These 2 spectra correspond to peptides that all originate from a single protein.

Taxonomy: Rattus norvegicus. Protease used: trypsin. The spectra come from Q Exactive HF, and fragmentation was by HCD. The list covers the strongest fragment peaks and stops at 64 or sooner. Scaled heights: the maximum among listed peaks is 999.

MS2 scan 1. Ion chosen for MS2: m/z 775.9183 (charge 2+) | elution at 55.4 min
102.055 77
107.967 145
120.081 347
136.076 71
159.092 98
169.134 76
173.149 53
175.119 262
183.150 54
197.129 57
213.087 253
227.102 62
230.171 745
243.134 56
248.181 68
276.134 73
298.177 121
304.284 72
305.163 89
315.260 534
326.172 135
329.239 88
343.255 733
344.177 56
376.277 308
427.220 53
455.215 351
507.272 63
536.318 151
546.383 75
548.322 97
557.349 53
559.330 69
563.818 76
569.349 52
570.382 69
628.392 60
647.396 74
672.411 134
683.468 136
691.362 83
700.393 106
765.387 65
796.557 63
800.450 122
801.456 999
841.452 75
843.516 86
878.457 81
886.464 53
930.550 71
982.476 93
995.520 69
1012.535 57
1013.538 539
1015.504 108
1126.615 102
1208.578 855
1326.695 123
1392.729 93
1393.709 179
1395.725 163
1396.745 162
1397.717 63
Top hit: (+229.16)-LPEMWETLFR - near certain, 99%
Interpreted peaks: 102.06 imm(E); 120.08 imm(F); 159.09 imm(W); 175.12 y1; 230.17 tag ion; 305.16 y2-NH3; 315.26 a1; 343.26 b1; 536.32 y4; 569.35 b3; 700.39 b4; 886.46 b5; 982.48 y7; 1015.50 b6; 1208.58 y9

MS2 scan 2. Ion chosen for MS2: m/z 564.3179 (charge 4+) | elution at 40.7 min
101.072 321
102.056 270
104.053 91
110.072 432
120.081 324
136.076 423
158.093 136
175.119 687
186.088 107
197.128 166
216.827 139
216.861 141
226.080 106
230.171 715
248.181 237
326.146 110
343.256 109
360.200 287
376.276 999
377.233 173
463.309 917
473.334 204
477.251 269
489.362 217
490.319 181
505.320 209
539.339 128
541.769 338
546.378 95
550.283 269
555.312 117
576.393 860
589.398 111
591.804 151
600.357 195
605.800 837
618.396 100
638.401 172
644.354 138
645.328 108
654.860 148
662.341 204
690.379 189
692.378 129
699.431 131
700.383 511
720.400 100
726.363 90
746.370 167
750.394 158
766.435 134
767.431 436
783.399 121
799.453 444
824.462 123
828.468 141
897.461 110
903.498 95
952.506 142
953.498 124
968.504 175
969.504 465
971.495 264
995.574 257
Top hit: (+229.16)-LGHAETDEQLQNIISK(+229.16) - near certain, 99%
Interpreted peaks: 101.07 imm(Q); 102.06 imm(E); 110.07 imm(H); 230.17 tag ion; 343.26 b1; 360.20 b5-H2O²⁺; 376.28 y1; 463.31 y2; 477.25 b7²⁺; 541.77 b8²⁺; 576.39 y3; 605.80 b9²⁺; 662.34 b10²⁺; 700.38 y10-NH3²⁺; 726.36 b11²⁺; 783.40 b12²⁺; 953.50 b7

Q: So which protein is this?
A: Ecm29 proteasome adaptor and scaffold (Ecpas, A0A8I6A123).